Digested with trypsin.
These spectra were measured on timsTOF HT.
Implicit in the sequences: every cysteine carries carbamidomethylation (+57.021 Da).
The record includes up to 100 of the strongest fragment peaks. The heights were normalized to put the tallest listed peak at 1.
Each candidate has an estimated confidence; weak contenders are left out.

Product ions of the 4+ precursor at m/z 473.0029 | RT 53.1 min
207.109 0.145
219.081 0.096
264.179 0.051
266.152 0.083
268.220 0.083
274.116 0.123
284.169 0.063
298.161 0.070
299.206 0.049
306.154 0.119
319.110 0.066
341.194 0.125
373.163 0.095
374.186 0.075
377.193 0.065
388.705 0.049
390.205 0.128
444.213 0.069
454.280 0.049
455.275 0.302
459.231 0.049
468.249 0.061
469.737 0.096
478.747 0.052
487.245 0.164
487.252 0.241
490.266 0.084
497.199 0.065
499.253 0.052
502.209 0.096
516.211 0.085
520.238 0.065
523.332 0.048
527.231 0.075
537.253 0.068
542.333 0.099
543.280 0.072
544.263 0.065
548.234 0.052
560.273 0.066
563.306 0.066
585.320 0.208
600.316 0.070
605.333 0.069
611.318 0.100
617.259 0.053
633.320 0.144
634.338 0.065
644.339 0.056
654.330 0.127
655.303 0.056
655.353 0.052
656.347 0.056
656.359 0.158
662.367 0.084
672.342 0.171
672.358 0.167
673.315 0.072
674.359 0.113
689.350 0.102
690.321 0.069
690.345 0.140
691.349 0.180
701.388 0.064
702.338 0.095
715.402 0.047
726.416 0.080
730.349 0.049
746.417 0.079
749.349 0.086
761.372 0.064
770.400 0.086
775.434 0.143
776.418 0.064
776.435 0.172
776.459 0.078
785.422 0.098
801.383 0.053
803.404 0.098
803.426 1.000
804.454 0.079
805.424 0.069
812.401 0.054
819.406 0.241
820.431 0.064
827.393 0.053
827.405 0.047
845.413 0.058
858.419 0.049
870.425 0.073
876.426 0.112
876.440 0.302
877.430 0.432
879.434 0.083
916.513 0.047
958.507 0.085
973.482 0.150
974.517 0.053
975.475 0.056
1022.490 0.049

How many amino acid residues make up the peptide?
The peptide is 17 residues long.

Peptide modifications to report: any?
Modifications to report: none.

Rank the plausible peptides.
{"IGIKEDFIPGFSMLGHK": "99%"}

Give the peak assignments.
284.17,y2
299.21,int GIK
341.19,y3
454.28,y4
487.25,y9(2+)
520.24,int KEDF
523.33,b5-H2O
585.32,y5
600.32,b11-H2O(2+)
644.34,b12-NH3(2+)
654.33,y6-H2O
656.36,b6
672.36,y6
730.35,y13-H2O(2+)
775.43,a7
785.42,b7-H2O
803.40,y14(2+)
803.43,b7
819.41,y7
858.42,y8-H2O
876.44,y8
916.51,b8
973.48,y9

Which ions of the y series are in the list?
y2, y3, y4, y5, y6, y7, y8, y9 and y14.

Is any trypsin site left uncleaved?
1, C-terminal to K4.

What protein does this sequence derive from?
Thiamine pyrophosphate enzyme TPP-binding domain-containing protein (NEF87_002873, A0ABY6HSV5), residues 59 to 75.